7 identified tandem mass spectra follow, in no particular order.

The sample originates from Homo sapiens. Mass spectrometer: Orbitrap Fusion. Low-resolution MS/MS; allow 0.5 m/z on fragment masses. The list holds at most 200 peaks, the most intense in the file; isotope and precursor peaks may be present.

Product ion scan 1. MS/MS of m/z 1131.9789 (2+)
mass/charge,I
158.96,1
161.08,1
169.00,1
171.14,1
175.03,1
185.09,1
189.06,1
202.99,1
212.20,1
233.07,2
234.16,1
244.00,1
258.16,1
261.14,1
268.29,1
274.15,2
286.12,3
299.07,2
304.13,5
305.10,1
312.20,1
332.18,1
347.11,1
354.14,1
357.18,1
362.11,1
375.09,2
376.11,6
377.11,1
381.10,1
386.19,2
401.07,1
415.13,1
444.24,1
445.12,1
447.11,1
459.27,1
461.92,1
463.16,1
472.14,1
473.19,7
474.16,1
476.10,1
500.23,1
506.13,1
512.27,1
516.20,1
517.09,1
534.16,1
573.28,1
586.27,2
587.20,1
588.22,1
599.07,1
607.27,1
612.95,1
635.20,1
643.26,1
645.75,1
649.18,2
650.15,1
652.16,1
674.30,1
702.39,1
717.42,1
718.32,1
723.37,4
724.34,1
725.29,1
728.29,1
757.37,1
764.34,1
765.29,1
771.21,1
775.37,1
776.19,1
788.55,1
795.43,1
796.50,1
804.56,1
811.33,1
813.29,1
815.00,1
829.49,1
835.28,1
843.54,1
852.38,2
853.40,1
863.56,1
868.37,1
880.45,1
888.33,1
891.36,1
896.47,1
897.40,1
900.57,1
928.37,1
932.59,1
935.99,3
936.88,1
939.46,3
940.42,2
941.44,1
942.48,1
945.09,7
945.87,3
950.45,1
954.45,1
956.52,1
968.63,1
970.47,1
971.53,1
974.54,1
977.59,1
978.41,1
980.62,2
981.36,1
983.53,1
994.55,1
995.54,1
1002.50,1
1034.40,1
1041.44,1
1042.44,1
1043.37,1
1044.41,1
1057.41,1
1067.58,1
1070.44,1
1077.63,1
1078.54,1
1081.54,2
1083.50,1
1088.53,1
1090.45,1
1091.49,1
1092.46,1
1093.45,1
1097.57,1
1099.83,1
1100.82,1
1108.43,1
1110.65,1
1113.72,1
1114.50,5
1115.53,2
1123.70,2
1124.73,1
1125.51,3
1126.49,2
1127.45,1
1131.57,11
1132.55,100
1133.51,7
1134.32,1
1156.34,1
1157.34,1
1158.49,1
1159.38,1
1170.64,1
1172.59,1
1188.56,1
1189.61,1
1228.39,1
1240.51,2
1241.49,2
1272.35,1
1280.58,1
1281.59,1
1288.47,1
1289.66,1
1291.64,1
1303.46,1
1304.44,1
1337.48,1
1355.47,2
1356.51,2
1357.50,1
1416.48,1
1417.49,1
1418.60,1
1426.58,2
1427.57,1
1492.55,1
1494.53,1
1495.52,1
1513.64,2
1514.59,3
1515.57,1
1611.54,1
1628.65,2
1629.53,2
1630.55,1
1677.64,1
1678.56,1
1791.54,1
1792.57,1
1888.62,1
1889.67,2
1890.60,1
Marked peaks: 212.20 = y2 +GK[+8.0142], 299.07 = y3 +S, 386.19 = y4 +S, 473.19 = y5 +S, 586.27 = y6 +I, 723.37 = y7 +H, 852.38 = y8 +E, 939.46 = y9 +S, 1125.51 = y10 +W, 1240.51 = y11 +D, 1355.47 = y12 +D, 1426.58 = y13 +A, 1513.64 = y14 +S, 757.37 = y14²⁺, 1628.65 = y15 +D, 815.00 = y15²⁺, 896.47 = y16²⁺ +Y, 1888.62 = y17 +P, 945.09 = y17²⁺, 980.62 = y18²⁺ +A, 1081.54 = y20²⁺ +SD, 189.06 = b2 +TS, 304.13 = b3 +D, 375.09 = b4 +A, 472.14 = b5 +P, 635.20 = b6 +Y, 1677.64 = b15, 1108.43 = y10-NH3, 1337.48 = y12-H2O, 286.12 = b3-H2O, 357.18 = b4-H2O, 161.08 = a2, 347.11 = a4, 444.24 = a5, 607.27 = a6, 880.45 = a9, 158.96 = immonium W, 474.16 = y5 iso1, 587.20 = y6 iso1, 724.34 = y7 iso1, 853.40 = y8 iso1, 940.42 = y9 iso1, 1126.49 = y10 iso1, 1241.49 = y11 iso1, 1356.51 = y12 iso1, 1427.57 = y13 iso1, 1629.53 = y15 iso1, 1889.67 = y17 iso1
Possible identities:
1. TSDAPYDSADDWSEHISSSGK[+8.0142] 99%
Cleavages seen: 19 of 20
Protein match: WW domain-containing adapter protein with coiled-coil (WAC, Q9BTA9)
Neutral mass: 2261.943 Da

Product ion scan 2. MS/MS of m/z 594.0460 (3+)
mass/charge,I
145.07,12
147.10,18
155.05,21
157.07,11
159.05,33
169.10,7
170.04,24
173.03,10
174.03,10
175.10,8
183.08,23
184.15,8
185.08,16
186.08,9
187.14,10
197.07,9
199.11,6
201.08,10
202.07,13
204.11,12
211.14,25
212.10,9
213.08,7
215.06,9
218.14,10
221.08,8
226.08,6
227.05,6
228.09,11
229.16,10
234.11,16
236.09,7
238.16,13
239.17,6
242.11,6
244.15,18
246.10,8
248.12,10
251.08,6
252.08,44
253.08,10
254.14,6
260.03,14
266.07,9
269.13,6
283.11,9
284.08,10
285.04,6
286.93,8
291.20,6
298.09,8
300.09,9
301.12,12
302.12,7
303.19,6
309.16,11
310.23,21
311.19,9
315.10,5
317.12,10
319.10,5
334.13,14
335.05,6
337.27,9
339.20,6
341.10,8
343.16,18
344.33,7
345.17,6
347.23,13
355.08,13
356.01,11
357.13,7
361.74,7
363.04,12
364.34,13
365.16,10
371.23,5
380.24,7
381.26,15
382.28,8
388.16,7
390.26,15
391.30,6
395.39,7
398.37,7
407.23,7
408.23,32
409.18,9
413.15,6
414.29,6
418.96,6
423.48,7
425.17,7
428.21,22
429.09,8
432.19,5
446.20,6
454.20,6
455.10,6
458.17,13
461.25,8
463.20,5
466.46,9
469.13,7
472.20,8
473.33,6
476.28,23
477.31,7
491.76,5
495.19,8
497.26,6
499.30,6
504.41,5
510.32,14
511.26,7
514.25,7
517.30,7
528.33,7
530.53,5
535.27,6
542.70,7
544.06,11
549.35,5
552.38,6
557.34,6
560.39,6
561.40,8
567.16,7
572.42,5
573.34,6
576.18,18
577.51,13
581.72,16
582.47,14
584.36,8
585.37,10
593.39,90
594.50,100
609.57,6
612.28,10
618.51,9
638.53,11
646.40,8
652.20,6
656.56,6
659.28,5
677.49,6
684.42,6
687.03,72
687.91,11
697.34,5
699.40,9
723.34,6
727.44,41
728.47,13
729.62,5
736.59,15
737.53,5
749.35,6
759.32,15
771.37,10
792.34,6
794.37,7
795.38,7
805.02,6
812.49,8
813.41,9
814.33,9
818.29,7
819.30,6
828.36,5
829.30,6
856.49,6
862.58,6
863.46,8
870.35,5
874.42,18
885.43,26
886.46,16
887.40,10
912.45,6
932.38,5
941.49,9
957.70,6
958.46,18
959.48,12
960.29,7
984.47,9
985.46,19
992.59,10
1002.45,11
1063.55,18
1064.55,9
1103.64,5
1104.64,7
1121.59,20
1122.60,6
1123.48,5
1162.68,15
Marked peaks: 252.08 = y2 +PK[+8.0142], 517.30 = y4 +K[+8.0142]E, 727.44 = y6 +PL, 863.46 = y7 +K[+8.0142], 432.19 = y7²⁺, 992.59 = y8 +E, 1063.55 = y9 +A, 1162.68 = y10 +V, 638.53 = y11²⁺ +L, 687.03 = y12²⁺ +P, 736.59 = y13²⁺ +V, 173.03 = b2 +AT, 309.16 = b3 +K[+8.0142], 408.23 = b4 +V, 813.41 = b15²⁺, 699.40 = b7-H2O, 145.07 = a2, 409.18 = b4 iso1, 728.47 = y6 iso1, 1064.55 = y9 iso1
Possible identities:
1. ATK[+8.0142]VPLVAEK[+8.0142]PLK[+8.0142]EPK[+8.0142] 99%
Cleavages seen: 12 of 15
Protein match: Glycine--tRNA ligase (GARS1, P41250)
Neutral mass: 1779.116 Da

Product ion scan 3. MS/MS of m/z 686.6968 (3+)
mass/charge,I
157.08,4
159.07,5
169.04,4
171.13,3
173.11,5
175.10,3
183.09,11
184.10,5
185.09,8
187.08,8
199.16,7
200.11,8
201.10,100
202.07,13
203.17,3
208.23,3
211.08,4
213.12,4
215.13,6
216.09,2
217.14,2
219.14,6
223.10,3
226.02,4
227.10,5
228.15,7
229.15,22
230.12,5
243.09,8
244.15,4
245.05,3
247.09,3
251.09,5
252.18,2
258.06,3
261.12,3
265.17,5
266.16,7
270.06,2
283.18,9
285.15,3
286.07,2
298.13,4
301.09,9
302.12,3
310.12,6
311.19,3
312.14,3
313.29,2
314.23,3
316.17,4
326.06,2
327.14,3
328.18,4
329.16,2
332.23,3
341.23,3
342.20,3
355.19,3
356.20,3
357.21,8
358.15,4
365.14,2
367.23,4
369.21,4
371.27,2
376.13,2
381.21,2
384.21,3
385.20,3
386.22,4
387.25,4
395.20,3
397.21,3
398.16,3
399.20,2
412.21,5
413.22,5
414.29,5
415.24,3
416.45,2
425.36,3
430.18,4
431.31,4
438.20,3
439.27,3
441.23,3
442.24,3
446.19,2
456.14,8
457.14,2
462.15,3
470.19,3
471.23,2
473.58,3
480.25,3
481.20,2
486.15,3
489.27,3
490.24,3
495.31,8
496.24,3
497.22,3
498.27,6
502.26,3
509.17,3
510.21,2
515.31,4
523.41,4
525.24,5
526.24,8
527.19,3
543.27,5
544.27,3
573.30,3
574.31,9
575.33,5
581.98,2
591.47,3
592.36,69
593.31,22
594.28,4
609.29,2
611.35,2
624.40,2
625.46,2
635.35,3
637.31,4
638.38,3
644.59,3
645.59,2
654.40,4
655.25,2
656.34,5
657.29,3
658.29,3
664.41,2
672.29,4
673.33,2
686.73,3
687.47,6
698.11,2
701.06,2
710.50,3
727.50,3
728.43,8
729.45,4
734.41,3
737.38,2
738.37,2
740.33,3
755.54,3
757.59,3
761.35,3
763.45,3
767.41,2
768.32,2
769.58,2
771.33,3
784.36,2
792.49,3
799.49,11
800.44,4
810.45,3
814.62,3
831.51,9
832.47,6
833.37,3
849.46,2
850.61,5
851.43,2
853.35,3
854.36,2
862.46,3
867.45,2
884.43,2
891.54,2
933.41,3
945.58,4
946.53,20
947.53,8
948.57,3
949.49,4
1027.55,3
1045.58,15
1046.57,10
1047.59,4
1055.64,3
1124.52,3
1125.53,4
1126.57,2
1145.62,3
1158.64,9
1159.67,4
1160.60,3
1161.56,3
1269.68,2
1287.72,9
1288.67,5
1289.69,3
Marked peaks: 283.18 = y2 +QK[+8.0142], 495.31 = y4 +PD, 592.36 = y5 +P, 728.43 = y6 +K[+8.0142], 799.49 = y7 +A, 946.53 = y8 +F, 1045.58 = y9 +V, 1158.64 = y10 +I, 1287.72 = y11 +E, 229.15 = b2 +DL, 771.33 = b7, 574.31 = y5-H2O, 526.24 = b5-H2O, 201.10 = a2, 496.24 = y4 iso1, 527.19 = b5-H2O iso1, 593.31 = y5 iso1, 729.45 = y6 iso1, 800.44 = y7 iso1, 947.53 = y8 iso1, 1046.57 = y9 iso1, 1159.67 = y10 iso1, 1288.67 = y11 iso1
Possible identities:
1. DLEGENIEIVFAK[+8.0142]PPDQK[+8.0142] 99%
Cleavages seen: 10 of 17
Protein match: Heterogeneous nuclear ribonucleoprotein Q (SYNCRIP, O60506)
Neutral mass: 2057.069 Da

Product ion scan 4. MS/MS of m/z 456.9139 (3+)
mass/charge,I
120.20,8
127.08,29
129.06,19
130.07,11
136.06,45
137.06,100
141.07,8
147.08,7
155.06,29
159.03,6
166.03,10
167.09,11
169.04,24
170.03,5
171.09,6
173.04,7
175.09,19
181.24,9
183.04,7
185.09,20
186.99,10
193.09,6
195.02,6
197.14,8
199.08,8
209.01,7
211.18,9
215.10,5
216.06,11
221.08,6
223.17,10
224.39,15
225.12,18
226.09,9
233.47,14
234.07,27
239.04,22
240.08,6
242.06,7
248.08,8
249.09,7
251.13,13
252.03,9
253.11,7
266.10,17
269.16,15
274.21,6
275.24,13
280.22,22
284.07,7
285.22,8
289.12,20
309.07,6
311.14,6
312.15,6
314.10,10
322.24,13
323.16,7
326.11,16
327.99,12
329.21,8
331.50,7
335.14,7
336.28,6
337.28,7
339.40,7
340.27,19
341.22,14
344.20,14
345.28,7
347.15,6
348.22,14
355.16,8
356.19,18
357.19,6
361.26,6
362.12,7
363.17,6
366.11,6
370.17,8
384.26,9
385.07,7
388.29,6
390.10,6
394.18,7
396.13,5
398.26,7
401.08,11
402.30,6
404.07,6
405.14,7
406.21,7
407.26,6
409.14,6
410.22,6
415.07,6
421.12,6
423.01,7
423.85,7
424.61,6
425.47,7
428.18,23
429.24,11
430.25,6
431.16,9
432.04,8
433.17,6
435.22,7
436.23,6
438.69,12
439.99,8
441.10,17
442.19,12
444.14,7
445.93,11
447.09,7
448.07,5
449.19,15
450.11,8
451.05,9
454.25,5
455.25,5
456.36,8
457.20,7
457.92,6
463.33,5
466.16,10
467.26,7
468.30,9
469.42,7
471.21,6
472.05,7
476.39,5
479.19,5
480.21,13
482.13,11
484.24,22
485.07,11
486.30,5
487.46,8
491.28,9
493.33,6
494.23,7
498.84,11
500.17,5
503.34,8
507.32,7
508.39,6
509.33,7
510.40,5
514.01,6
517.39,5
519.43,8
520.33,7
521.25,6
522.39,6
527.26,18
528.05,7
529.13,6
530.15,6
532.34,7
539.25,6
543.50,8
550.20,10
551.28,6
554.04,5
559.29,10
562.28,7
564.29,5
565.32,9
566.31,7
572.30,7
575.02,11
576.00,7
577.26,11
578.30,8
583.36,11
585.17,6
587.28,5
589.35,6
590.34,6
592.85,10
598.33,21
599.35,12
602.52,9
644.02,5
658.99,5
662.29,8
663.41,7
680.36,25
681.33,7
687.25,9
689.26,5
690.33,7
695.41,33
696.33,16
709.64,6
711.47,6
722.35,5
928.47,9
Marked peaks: 155.06 = y1 +K[+8.0142], 428.18 = y4 +SGE, 527.26 = y5 +V, 598.33 = y6 +A, 695.41 = y7 +P, 348.22 = y7²⁺, 928.47 = y9 +PK[+8.0142], 441.10 = b4, 543.50 = b11²⁺, 137.06 = y1-H2O, 266.10 = y2-H2O, 185.09 = b2-H2O, 175.09 = a2, 696.33 = y7 iso1
Possible identities:
1. AMHTPK[+8.0142]PAVSGEK[+8.0142] 99%
Cleavages seen: 7 of 12
Protein match: Proliferation marker protein Ki-67 (MKI67, P46013)
Neutral mass: 1367.720 Da

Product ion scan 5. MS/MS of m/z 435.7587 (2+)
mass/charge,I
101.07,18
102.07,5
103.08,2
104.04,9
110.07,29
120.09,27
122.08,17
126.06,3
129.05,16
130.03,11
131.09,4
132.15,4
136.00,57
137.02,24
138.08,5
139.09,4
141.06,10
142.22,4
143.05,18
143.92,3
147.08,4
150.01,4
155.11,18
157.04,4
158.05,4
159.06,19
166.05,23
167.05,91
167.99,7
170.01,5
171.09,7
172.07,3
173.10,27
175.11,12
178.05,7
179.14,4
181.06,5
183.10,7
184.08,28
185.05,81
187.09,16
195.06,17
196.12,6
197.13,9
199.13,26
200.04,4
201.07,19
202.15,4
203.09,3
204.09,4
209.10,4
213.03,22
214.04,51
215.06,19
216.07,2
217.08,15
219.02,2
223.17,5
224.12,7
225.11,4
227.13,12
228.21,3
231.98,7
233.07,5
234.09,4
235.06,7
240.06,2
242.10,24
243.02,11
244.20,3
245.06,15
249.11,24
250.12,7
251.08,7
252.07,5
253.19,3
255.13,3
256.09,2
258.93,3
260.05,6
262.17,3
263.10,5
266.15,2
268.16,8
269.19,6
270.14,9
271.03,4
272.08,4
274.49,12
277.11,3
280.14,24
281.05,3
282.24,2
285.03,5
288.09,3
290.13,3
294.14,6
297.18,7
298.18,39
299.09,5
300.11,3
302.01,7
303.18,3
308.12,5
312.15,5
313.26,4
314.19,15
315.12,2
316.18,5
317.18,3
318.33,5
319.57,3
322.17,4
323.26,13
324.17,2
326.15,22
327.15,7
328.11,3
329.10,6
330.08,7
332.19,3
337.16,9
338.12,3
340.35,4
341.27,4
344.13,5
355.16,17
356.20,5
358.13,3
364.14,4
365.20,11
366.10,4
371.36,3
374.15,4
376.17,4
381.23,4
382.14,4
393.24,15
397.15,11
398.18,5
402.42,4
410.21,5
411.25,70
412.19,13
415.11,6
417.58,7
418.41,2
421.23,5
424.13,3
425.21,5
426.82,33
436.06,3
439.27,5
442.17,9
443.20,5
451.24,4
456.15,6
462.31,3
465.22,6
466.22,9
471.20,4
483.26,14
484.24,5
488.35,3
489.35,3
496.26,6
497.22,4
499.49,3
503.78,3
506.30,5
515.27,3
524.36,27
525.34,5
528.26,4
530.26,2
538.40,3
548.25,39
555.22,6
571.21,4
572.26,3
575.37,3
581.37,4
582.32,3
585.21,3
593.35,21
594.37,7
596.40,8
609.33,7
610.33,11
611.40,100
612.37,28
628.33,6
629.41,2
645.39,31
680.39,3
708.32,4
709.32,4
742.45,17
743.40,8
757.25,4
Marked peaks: 185.05 = y1 +R[+10.0083], 298.18 = y2 +L, 411.25 = y3 +L, 524.36 = y4 +L, 611.40 = y5 +S, 742.45 = y6 +M, 260.05 = b2 +QM, 167.05 = y1-H2O, 280.14 = y2-H2O, 393.24 = y3-H2O, 593.35 = y5-H2O, 242.10 = b2-H2O, 329.10 = b3-H2O, 330.08 = b3-NH3, 442.17 = b4-H2O, 101.07 = a1, 426.82 = prec-H2O²⁺, 104.04 = immonium M, 412.19 = y3 iso1, 525.34 = y4 iso1, 612.37 = y5 iso1, 743.40 = y6 iso1
Possible identities:
1. QMSLLLR[+10.0083] 99%
Cleavages seen: 6 of 6
Protein match: ATP synthase F(1) complex subunit alpha, mitochondrial (ATP5F1A, P25705)
Neutral mass: 869.503 Da

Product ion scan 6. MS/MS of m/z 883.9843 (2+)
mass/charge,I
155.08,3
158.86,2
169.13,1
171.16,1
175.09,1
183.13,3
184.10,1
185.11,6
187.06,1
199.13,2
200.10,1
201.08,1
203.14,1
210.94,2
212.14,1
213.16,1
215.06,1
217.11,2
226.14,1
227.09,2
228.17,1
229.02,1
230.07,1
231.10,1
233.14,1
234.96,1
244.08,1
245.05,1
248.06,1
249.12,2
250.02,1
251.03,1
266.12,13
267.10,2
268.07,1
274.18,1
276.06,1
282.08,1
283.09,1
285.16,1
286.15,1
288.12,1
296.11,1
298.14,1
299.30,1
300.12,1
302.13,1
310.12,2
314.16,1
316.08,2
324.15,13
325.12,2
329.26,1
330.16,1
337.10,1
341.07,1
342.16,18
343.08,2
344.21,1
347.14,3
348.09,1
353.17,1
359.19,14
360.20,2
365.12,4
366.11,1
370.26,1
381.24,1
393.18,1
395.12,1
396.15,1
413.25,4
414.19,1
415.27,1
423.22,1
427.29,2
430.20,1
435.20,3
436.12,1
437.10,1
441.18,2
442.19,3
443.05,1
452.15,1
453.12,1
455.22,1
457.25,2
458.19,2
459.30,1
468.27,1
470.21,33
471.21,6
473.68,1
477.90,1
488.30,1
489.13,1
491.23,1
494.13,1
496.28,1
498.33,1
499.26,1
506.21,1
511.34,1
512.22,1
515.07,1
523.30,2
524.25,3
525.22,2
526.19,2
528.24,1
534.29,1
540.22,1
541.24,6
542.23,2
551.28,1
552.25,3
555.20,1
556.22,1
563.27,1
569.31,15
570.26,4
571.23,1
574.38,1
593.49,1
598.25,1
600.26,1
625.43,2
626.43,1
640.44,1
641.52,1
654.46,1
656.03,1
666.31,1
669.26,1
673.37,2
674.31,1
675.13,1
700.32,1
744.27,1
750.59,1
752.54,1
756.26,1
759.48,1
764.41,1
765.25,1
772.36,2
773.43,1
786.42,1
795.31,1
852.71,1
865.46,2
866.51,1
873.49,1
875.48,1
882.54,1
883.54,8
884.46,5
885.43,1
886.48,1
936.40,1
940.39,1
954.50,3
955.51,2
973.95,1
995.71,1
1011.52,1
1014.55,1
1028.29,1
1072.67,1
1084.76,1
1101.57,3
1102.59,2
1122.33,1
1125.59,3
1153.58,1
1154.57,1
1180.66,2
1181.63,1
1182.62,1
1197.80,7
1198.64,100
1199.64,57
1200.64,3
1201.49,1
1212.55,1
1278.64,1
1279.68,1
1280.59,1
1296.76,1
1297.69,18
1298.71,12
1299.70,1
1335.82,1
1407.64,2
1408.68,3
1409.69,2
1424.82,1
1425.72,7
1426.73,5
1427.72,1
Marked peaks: 185.11 = y1 +R[+10.0083], 673.37 = y5, 954.50 = y8 +API, 1101.57 = y9 +F, 1198.64 = y10 +P, 1297.69 = y11 +V, 342.16 = b3 +GFH, 470.21 = b4 +Q, 569.31 = b5 +V, 1180.66 = y10-H2O, 1408.68 = y12-NH3, 324.15 = b3-H2O, 552.25 = b5-NH3, 442.19 = a4, 541.24 = a5, 471.21 = b4 iso1, 570.26 = b5 iso1, 674.31 = y5 iso1, 955.51 = y8 iso1, 1102.59 = y9 iso1, 1181.63 = y10-H2O iso1, 1199.64 = y10 iso1, 1298.71 = y11 iso1, 1409.69 = y12-NH3 iso1
Possible identities:
1. GFHQVPFAPIVFIER[+10.0083] 99%
Cleavages seen: 7 of 14
Protein match: Glutamine--tRNA ligase (QARS1, P47897)
Neutral mass: 1765.954 Da

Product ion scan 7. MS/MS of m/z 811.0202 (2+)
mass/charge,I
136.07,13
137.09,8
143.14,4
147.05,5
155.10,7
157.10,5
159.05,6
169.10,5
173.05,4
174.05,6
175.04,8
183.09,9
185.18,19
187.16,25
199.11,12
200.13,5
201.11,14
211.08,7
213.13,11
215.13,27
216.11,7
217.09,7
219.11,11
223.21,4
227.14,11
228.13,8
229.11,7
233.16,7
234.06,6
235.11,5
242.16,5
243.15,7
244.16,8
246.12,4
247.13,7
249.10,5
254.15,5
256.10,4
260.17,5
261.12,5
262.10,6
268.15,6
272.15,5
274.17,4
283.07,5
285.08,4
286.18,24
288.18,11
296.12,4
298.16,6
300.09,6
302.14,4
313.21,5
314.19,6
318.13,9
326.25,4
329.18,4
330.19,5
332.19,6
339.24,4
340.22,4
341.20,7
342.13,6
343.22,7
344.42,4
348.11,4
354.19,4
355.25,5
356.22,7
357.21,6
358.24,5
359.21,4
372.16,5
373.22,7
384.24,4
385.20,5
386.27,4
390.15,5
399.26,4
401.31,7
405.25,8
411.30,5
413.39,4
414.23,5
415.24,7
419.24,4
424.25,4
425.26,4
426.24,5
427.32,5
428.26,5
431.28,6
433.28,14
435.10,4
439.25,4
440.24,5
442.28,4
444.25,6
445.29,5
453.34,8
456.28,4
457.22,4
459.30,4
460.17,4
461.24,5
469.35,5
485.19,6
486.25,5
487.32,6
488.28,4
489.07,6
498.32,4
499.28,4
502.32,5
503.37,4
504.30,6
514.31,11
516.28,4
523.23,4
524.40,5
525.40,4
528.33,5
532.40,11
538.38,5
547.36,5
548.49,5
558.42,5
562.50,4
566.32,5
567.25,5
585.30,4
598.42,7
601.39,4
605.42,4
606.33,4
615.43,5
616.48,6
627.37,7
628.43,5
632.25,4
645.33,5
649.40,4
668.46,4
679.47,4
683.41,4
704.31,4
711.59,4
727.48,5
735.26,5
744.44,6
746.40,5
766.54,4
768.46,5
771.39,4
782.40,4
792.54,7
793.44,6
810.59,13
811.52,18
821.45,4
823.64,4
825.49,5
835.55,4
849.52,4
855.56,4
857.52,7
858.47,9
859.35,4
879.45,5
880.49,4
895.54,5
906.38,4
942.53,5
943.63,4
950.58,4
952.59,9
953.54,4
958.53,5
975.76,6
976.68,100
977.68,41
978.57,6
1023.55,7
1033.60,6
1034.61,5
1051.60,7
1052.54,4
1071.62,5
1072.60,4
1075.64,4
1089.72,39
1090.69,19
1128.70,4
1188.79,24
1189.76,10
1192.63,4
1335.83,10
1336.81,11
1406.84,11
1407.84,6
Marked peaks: 185.18 = y1 +R[+10.0083], 298.16 = y2 +L, 411.30 = y3 +L, 524.40 = y4 +I, 766.54 = y6 +LE, 976.68 = y8 +PI, 1089.72 = y9 +I, 1188.79 = y10 +V, 1335.83 = y11 +F, 1406.84 = y12 +A, 215.13 = b2 +TL, 286.18 = b3 +A, 433.28 = b4 +F, 532.40 = b5 +V, 645.33 = b6 +I, 855.56 = b8 +PI, 268.15 = b3-H2O, 415.24 = b4-H2O, 514.31 = b5-H2O, 627.37 = b6-H2O, 950.58 = b9-H2O, 187.16 = a2, 405.25 = a4, 504.30 = a5, 977.68 = y8 iso1, 1090.69 = y9 iso1, 1189.76 = y10 iso1, 1407.84 = y12 iso1
Possible identities:
1. TLAFVIPILEILLR[+10.0083] 99%
Cleavages seen: 10 of 13
Protein match: ATP-dependent RNA helicase DDX55 (DDX55, Q8NHQ9)
Neutral mass: 1620.026 Da